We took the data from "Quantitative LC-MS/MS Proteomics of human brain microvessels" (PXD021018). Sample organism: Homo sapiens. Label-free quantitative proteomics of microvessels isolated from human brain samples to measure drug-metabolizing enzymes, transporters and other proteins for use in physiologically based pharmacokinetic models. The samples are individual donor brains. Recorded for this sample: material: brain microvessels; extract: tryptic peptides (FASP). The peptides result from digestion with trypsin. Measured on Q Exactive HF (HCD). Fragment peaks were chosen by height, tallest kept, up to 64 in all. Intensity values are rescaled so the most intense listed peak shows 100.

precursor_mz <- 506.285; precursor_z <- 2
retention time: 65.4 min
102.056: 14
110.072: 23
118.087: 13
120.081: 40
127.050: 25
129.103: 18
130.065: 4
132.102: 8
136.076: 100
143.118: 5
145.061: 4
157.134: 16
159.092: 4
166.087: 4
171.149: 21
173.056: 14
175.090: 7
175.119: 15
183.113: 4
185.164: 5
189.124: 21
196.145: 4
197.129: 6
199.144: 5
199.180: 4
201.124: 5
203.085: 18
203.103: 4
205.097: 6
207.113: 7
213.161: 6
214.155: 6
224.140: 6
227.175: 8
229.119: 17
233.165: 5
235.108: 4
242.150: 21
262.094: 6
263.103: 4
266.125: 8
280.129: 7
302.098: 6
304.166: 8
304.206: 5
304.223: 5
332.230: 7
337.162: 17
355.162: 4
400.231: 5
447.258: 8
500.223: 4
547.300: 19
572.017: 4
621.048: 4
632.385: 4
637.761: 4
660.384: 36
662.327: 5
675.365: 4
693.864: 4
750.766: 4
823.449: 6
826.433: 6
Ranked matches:
#1 GHAAPILYAV | firm, 99%
Mods: none; Chemical formula: C48H74N12O12; Calculated mass: 1010.5549 Da; Matched intensity: 37%; Bonds covered: 6 of 9; Protein: Transketolase (TKT, P29401); Position in protein: 76-85; Taxon: Homo sapiens; Observed mass: 1010.555 Da; Cleavage: one end was not made by the enzyme; Residues whose order the peaks leave open: G1-A3, P5-I6
Marked peaks: immonium H 110.072, y1 118.087, immonium Y 136.076, y2 189.124, b3 266.125, b4 337.162, y4-H2O 447.258, b6 547.300, a7 632.385, b7 660.384, b8 823.449